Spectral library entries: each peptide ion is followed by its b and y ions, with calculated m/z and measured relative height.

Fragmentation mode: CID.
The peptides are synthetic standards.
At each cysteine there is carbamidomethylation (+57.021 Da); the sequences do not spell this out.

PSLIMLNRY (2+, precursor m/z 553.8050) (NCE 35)
696.35 Th, 100 <y5>
565.31 Th, 46 <y4>
809.43 Th, 45 <y6>
463.27 Th, 39 <b8²⁺>
452.23 Th, 28 <y3>
922.52 Th, 27 <y7>
411.26 Th, 25 <b4>
298.18 Th, 23 <b3>
1009.55 Th, 14 <y8>
655.38 Th, 11 <b6>
542.30 Th, 8 <b5>
185.09 Th, 6 <b2>
338.18 Th, 4 <y2>
461.76 Th, 2 <y7²⁺>
925.53 Th, 2 <b8>
505.28 Th, 1 <y8²⁺>
769.43 Th, 1 <b7>

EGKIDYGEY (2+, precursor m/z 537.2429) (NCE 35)
182.08 Th, 100 <y1>
892.40 Th, 63 <b8>
446.71 Th, 33 <b8²⁺>
368.15 Th, 23 <y3>
187.07 Th, 10 <b2>
311.12 Th, 10 <y2>
428.25 Th, 10 <b4>
646.24 Th, 10 <y5>
706.34 Th, 10 <b6>
472.72 Th, 6 <y8²⁺>
759.32 Th, 6 <y6>
763.36 Th, 6 <b7>
444.21 Th, 4 <y7²⁺>
531.21 Th, 4 <y4>
543.28 Th, 4 <b5>

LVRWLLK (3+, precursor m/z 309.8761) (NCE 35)
407.77 Th, 100 <y6²⁺>
358.23 Th, 88 <y5²⁺>
185.13 Th, 27 <b3²⁺>
213.16 Th, 12 <b2>
260.20 Th, 11 <y2>
147.11 Th, 7 <y1>
373.28 Th, 7 <y3>
278.17 Th, 5 <b4²⁺>
334.72 Th, 5 <b5²⁺>
280.18 Th, 2 <y4²⁺>
391.26 Th, 2 <b6²⁺>
555.34 Th, 2 <b4>
369.26 Th, 1 <b3>

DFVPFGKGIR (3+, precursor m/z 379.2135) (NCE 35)
437.27 Th, 100 <y8²⁺>
387.73 Th, 52 <y7²⁺>
263.10 Th, 17 <b2>
362.17 Th, 4 <b3>
530.34 Th, 2 <y5>
345.22 Th, 1 <y3>
510.80 Th, 1 <y9²⁺>

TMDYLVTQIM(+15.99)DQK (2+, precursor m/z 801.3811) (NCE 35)
879.42 Th, 100 <y7>
978.49 Th, 50 <y8>
723.34 Th, 42 <b6>
650.32 Th, 34 <y5>
685.34 Th, 33 <y11²⁺>
778.38 Th, 29 <y6>
537.23 Th, 27 <y4>
1065.53 Th, 23 <b9>
624.27 Th, 22 <b5>
952.44 Th, 17 <b8>
1212.56 Th, 17 <b10>
1091.58 Th, 15 <y9>
390.20 Th, 11 <y3>
348.12 Th, 7 <b3>
824.39 Th, 7 <b7>
1254.64 Th, 7 <y10>
1327.59 Th, 7 <b11>
1455.65 Th, 7 <b12>
511.19 Th, 6 <b4>
750.86 Th, 6 <y12²⁺>
1369.67 Th, 6 <y11>
275.17 Th, 4 <y2>
627.82 Th, 4 <y10²⁺>
389.69 Th, 2 <y6²⁺>

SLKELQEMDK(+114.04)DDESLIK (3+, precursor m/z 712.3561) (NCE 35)
819.41 Th, 100 <y7>
994.98 Th, 88 <b16²⁺>
589.36 Th, 84 <y5>
654.31 Th, 76 <y10²⁺>
531.28 Th, 73 <y8²⁺>
773.86 Th, 65 <b12²⁺>
903.92 Th, 62 <y14²⁺>
967.97 Th, 53 <y15²⁺>
704.38 Th, 52 <y6>
959.49 Th, 52 <b8>
699.40 Th, 42 <b6>
828.45 Th, 42 <b7>
938.44 Th, 42 <b15²⁺>
571.34 Th, 38 <b5>
839.40 Th, 36 <y13²⁺>
1074.51 Th, 33 <b9>
460.31 Th, 32 <y4>
1176.57 Th, 29 <y9>
658.83 Th, 24 <b10²⁺>
1061.55 Th, 22 <y8>
458.26 Th, 21 <b4>
260.20 Th, 16 <y2>
838.38 Th, 15 <b13²⁺>
881.89 Th, 13 <b14²⁺>
782.86 Th, 12 <y12²⁺>
373.28 Th, 8 <y3>
329.22 Th, 7 <b3>
414.73 Th, 7 <b7²⁺>
716.34 Th, 6 <b11²⁺>
718.83 Th, 5 <y11²⁺>
1024.51 Th, 5 <y16²⁺>
1436.66 Th, 5 <y11>
537.76 Th, 4 <b9²⁺>
1307.61 Th, 4 <y10>
480.25 Th, 3 <b8²⁺>
350.21 Th, 2 <b6²⁺>
295.18 Th, 1 <y5²⁺>
410.21 Th, 1 <y7²⁺>
1316.65 Th, 1 <b10>
1675.75 Th, 1 <b13>

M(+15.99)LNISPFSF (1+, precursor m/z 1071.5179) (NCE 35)
497.24 Th, 100 <y4>
584.27 Th, 83 <y5>
575.29 Th, 76 <b5>
906.44 Th, 56 <b8>
819.41 Th, 33 <b7>
811.40 Th, 21 <y7>
488.25 Th, 19 <b4>
697.36 Th, 15 <y6>
375.17 Th, 12 <b3>
924.48 Th, 6 <y8>
400.19 Th, 4 <y3>
672.34 Th, 2 <b6>

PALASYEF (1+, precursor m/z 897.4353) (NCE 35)
732.36 Th, 100 <b7>
603.31 Th, 33 <b6>
353.22 Th, 19 <b4>
440.25 Th, 17 <b5>
729.35 Th, 15 <y6>
616.26 Th, 8 <y5>
282.18 Th, 7 <b3>
545.22 Th, 3 <y4>
458.19 Th, 2 <y3>

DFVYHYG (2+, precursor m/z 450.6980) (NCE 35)
638.29 Th, 100 <y5>
539.22 Th, 99 <y4>
263.10 Th, 60 <b2>
362.17 Th, 26 <b3>
376.16 Th, 18 <y3>
239.10 Th, 6 <y2>
393.18 Th, 6 <y6²⁺>
662.29 Th, 5 <b5>
413.18 Th, 4 <b6²⁺>
525.23 Th, 4 <b4>
319.65 Th, 2 <y5²⁺>
331.65 Th, 1 <b5²⁺>

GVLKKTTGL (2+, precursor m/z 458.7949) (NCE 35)
380.75 Th, 100 <y7²⁺>
647.41 Th, 39 <y6>
760.49 Th, 30 <y7>
519.31 Th, 28 <y5>
393.25 Th, 14 <b8²⁺>
157.10 Th, 9 <b2>
430.28 Th, 6 <y8²⁺>
324.21 Th, 5 <y6²⁺>
627.42 Th, 5 <b6>
189.12 Th, 4 <y2>
270.18 Th, 4 <b3>
526.37 Th, 4 <b5>
728.47 Th, 4 <b7>
785.49 Th, 4 <b8>
290.17 Th, 3 <y3>
391.22 Th, 2 <y4>
260.16 Th, 1 <y5²⁺>
314.21 Th, 1 <b6²⁺>

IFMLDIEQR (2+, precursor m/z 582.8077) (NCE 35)
904.46 Th, 100 <y7>
660.33 Th, 57 <y5>
773.42 Th, 50 <y6>
261.16 Th, 38 <b2>
392.20 Th, 24 <b3>
432.22 Th, 18 <y3>
452.73 Th, 17 <y7²⁺>
545.30 Th, 16 <y4>
505.28 Th, 13 <b4>
526.27 Th, 10 <y8²⁺>
620.31 Th, 10 <b5>
733.40 Th, 10 <b6>
303.18 Th, 8 <y2>
862.44 Th, 6 <b7>
1051.52 Th, 5 <y8>
990.50 Th, 4 <b8>
175.12 Th, 2 <y1>

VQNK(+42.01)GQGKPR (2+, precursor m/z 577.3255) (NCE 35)
569.30 Th, 100 <b5>
926.52 Th, 37 <y8>
272.17 Th, 27 <y2>
642.37 Th, 23 <y6>
527.79 Th, 20 <y9²⁺>
463.76 Th, 18 <y8²⁺>
457.29 Th, 13 <y4>
812.47 Th, 13 <y7>
754.38 Th, 12 <b7>
512.28 Th, 9 <b4>
228.13 Th, 7 <b2>
585.35 Th, 6 <y5>
285.16 Th, 5 <b5²⁺>
400.27 Th, 5 <y3>
882.48 Th, 5 <b8>
175.12 Th, 4 <y1>
342.18 Th, 4 <b3>
406.74 Th, 4 <y7²⁺>
697.36 Th, 4 <b6>
1054.58 Th, 3 <y9>
377.70 Th, 2 <b7²⁺>
441.74 Th, 2 <b8²⁺>
490.27 Th, 1 <b9²⁺>

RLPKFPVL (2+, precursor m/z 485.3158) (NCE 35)
419.77 Th, 100 <b7²⁺>
642.41 Th, 46 <b5>
328.22 Th, 25 <y3>
495.34 Th, 16 <b4>
370.23 Th, 13 <b6²⁺>
270.19 Th, 11 <b2>
475.29 Th, 11 <y4>
407.27 Th, 9 <y7²⁺>
700.44 Th, 3 <y6>
231.17 Th, 2 <y2>
813.52 Th, 1 <y7>
838.53 Th, 1 <b7>

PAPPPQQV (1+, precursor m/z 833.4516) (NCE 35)
665.36 Th, 100 <y6>
568.31 Th, 3 <y5>
471.26 Th, 2 <y4>
716.37 Th, 2 <b7>